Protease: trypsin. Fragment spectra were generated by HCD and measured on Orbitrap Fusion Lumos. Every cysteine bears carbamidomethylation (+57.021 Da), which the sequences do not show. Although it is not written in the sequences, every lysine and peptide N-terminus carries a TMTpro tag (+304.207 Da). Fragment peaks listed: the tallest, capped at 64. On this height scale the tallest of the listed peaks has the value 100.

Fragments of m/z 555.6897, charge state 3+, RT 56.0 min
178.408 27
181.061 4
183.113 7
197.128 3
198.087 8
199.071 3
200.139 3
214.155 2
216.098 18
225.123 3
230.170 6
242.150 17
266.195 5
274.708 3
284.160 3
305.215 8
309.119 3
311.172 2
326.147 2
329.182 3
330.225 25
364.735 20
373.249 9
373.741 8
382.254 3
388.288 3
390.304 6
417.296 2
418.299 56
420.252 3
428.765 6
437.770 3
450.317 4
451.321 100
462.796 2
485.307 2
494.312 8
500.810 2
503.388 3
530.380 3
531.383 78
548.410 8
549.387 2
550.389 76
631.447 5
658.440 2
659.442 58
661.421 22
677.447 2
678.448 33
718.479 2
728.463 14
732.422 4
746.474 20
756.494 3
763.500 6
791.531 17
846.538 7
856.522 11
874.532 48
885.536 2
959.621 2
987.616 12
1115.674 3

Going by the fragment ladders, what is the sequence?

The precursor has m/z 555.6897 and charge 3+, which gives a neutral mass of 1664.047 Da.

The y-ion series, read from the C-terminus, with a start of 19.018 (water plus a proton):
y1 451.321: +432.303 = K(+304.21)
y2 550.389: +99.068 = V
y3 678.448: +128.059 = Q
y4 791.531: +113.083 = L/I
Spacing between the final y ion and MH+: 873.52 = a gap, left open

The b series is read from the N-terminus and starts from a proton (1.007):
b1 418.299: +417.292 = L/I with the terminal +304.21
b2 531.383: +113.084 = L/I
b3 659.442: +128.059 = Q
b4 746.474: +87.032 = S
b5 874.532: +128.058 = Q
b6 987.616: +113.084 = L/I
b7 1115.674: +128.058 = Q
Final b -> MH+ less water: 531.37 = a mass that would fit K(+304.21) + V

The match is the peptide LLQSQLQVK. Its calculated mass is 1664.048 Da. The ladders do not distinguish L from I.

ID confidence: confident
What each peak is:
y1+ 451.321
y2+ 550.389
y3+ 678.448
y4+ 791.531
b1+ 418.299
b2+ 531.383
b3+ 659.442
b4+ 746.474
b5+ 874.532
b6+ 987.616
b7+ 1115.674
y3-NH3+ 661.421
b4-H2O+ 728.463
b5-H2O+ 856.522
a1+ 390.304
a2+ 503.388
a3+ 631.447
a4+ 718.479
a5+ 846.538
a6+ 959.621
int. QS-H2O 198.087
int. LQ-CO 214.155
int. QS 216.098
int. LQ 242.150
int. LQS-H2O 311.172
int. LQS 329.182
intact tag 305.215